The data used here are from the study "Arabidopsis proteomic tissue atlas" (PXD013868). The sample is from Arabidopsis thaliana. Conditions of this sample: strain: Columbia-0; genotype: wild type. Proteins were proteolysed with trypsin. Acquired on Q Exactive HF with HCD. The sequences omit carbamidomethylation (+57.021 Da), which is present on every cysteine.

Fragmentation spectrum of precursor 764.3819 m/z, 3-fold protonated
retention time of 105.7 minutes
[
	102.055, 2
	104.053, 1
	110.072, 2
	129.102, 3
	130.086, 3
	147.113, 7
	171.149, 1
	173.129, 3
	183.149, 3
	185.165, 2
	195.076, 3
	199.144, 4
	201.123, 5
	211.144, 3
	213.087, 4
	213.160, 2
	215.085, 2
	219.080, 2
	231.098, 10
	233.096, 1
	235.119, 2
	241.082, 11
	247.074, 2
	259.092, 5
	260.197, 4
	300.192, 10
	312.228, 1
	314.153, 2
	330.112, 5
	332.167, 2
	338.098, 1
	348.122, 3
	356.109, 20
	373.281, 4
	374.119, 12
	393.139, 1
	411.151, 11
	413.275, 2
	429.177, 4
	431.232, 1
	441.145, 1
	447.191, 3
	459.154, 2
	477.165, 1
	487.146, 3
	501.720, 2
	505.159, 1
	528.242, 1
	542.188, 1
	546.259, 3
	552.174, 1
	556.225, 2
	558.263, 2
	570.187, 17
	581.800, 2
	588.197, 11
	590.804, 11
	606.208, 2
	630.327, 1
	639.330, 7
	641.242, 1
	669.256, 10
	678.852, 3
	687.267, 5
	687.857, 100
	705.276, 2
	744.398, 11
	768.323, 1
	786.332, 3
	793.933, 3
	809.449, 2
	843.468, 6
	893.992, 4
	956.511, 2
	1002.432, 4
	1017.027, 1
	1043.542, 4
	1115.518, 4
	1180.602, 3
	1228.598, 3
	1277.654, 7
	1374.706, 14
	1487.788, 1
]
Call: EEDMTVVLPPHSFSSFDLLK
Chance of being right: 99%
Elemental formula: C104H159N23O33S | Cleavages seen: 15 of 19 | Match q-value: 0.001 | Precursor neutral mass: 2290.124 Da | Residues whose order the peaks leave open: S14-D17
Fragment ions: a1 102.06, imm. M 104.05, imm. H 110.07, y1-H2O 129.10, y1-NH3 130.09, y1 147.11, VV-CO internal 171.15, TV-CO internal 173.13, LP-CO internal 183.15, VL-CO internal 185.17, VV internal 199.14, TV internal 201.12, LP internal 211.14, VL internal 213.16, MT-H2O internal 215.09, DM-CO internal 219.08, a2 231.10, MT internal 233.10, PH internal 235.12, b2-H2O 241.08, DM internal 247.07, b2 259.09, y2 260.20, TVV internal 300.19, VVL internal 312.23, MTV-H2O internal 314.15, DMT-H2O internal 330.11, MTV internal 332.17, DMT internal 348.12, b3-H2O 356.11, y3 373.28, b3 374.12, TVVL internal 413.28, MTVV internal 431.23, DMTV internal 447.19, a4 477.17, b4-H2O 487.15, b4 505.16, y10-H2O²⁺ 581.80, b5-H2O 588.20, y10²⁺ 590.80, b5 606.21, y11-H2O²⁺ 630.33, y11²⁺ 639.33, y12-H2O²⁺ 678.85, b6-H2O 687.27, y12²⁺ 687.86, b6 705.28, y13²⁺ 744.40, b7-H2O 786.33, y14²⁺ 793.93, y7 809.45, y15²⁺ 843.47, y16²⁺ 893.99, y8 956.51, y18²⁺ 1017.03, y9 1043.54, y10 1180.60, y11 1277.65, y12 1374.71, y13 1487.79